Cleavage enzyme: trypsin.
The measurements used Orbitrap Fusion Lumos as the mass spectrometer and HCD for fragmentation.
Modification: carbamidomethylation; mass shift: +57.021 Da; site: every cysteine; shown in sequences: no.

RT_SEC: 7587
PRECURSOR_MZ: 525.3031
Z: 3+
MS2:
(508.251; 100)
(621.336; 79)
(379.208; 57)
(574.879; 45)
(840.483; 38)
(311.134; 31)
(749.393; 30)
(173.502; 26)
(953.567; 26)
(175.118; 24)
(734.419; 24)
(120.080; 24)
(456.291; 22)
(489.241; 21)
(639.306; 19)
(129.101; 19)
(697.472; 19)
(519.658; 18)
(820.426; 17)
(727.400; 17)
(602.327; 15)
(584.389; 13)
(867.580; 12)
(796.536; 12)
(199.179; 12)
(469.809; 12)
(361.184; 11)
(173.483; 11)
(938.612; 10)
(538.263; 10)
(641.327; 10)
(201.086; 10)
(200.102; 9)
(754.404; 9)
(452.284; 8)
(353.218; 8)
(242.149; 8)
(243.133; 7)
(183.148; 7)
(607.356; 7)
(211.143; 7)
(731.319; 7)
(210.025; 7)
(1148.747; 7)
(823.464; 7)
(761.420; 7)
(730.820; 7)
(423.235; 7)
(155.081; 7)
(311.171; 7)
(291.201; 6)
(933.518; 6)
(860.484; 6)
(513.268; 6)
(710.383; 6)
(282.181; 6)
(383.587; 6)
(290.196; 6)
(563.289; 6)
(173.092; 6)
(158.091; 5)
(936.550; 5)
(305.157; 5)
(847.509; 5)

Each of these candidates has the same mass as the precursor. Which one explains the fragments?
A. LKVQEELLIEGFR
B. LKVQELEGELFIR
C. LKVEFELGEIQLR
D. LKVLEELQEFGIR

A
A count of matched b and y ions gives 10 for A, 3 for B, 1 for C and 5 for D.

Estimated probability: 98%
Annotated peaks:
m/z 120.08: imm F
m/z 158.09: y1-NH3
m/z 175.12: y1
m/z 243.13: int. EL
m/z 305.16: y2-NH3
m/z 311.17: y5++
m/z 379.21: y3
m/z 452.28: b4-NH3
m/z 508.25: y4
m/z 621.34: y5
m/z 727.40: b6
m/z 734.42: y6
m/z 840.48: b7
m/z 847.51: y7
m/z 953.57: b8
Apparently also in the isolation window: QAQVPLAAVIKPLAR [z=3] - b2 200.10, y4 456.29, y5 584.39, y6 697.47, y7 796.54, y8 867.58, y9 938.61, y11 1148.75